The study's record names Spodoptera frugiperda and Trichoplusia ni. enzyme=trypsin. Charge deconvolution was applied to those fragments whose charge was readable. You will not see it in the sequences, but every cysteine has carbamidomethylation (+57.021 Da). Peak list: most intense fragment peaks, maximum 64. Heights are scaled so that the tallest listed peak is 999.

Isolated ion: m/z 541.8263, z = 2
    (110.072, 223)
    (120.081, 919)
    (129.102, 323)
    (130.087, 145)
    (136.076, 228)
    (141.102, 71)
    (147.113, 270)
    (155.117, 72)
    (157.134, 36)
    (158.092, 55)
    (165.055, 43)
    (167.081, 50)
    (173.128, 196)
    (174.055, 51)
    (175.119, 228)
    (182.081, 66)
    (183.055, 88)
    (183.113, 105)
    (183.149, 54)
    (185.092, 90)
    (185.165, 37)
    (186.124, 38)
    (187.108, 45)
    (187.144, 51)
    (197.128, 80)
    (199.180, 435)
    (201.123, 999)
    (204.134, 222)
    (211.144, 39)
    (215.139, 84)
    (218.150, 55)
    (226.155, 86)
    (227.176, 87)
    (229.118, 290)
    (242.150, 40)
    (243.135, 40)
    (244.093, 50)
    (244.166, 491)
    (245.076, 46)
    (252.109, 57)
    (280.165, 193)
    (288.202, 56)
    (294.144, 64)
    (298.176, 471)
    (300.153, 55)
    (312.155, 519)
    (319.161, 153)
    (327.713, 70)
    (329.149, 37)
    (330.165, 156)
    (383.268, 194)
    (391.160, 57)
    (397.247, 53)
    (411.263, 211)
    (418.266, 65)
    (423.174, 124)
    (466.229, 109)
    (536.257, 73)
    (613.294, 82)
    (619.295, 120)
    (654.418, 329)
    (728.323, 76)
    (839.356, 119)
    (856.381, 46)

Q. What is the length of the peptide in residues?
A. It contains 10 residues.

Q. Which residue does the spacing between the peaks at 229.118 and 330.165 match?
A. Between the peaks lies a gap of 101.047, matching threonine (T), for which the residue mass is 101.048.

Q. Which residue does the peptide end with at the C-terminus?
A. That is lysine (K).

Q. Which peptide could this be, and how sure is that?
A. DLTVPSLIPK, firm

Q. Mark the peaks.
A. [(129.102, "y1-H2O"), (130.087, "y1-NH3"), (147.113, "y1"), (201.123, "a2"), (226.155, "y2-H2O"), (229.118, "b2"), (244.166, "y2"), (280.165, "TVP-H2O internal"), (298.176, "TVP internal"), (312.155, "b3-H2O"), (327.713, "y6^2"), (330.165, "b3"), (397.247, "VPSL internal"), (411.263, "LTVP internal"), (654.418, "y6")]

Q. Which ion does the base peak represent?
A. The annotation at m/z 201.123 is a2, which stands for the first 2 residues (DL), charge 1+, minus CO.

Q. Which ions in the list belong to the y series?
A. y1, y2 and y6.